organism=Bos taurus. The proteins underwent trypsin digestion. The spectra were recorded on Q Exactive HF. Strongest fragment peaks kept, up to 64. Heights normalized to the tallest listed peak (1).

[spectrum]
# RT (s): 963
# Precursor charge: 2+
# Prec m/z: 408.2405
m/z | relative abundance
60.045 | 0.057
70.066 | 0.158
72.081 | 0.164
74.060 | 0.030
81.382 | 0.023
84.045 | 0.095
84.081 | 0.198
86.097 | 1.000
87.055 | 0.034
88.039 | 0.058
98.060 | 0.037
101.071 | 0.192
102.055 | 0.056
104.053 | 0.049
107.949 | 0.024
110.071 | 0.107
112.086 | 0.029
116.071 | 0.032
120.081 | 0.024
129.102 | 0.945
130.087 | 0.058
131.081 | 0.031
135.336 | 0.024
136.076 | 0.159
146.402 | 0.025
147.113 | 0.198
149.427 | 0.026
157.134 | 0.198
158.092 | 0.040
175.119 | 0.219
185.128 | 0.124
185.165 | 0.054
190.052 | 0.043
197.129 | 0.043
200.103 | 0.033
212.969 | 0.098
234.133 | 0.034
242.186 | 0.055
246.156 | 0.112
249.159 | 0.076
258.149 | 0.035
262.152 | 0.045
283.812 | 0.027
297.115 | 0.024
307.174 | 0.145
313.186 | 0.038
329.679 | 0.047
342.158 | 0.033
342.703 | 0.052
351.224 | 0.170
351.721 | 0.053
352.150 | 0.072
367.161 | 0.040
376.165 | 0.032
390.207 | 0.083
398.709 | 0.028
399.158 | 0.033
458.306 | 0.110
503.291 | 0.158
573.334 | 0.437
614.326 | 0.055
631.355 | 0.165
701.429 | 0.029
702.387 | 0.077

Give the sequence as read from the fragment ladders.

The precursor's neutral mass is 814.466 Da, given m/z 408.2405 and charge 2+.

Take water plus a proton (19.018) as the start and read the y series from the C-terminus:
y1 175.119: +156.101 = R
y2 262.152: +87.033 = S
y3 390.207: +128.055 = Q
y4 503.291: +113.084 = L/I
y5 631.355: +128.064 = Q
y6 702.387: +71.032 = A
Going from the last y ion to the whole peptide (MH+): 113.09 = L/I

From the N-terminus, the b series, with one proton (1.007) as its origin:
b2 185.128: +184.121 = a gap, perhaps A + L/I
b3 313.186: +128.058 = Q

Peptide matched to the spectrum: LAQLQSR, computed mass 814.466 Da. The steps do not tell L from I, so the letters chosen there are not shown by the ladders.

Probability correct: 0.99
Fragment matches: 86.097 Imm-L/I; 175.119 y1; 157.134 a2; 101.071 Imm-Q; 631.355 y5; 503.291 y4; 307.174 y5-H2O++; 185.128 b2; 84.045 Imm-Q-NH3; 390.207 y3; 702.387 y6; 60.045 Imm-S; 614.326 y5-NH3; 262.152 y2; 158.092 y1-NH3; 313.186 b3; 112.086 Imm-R-NH3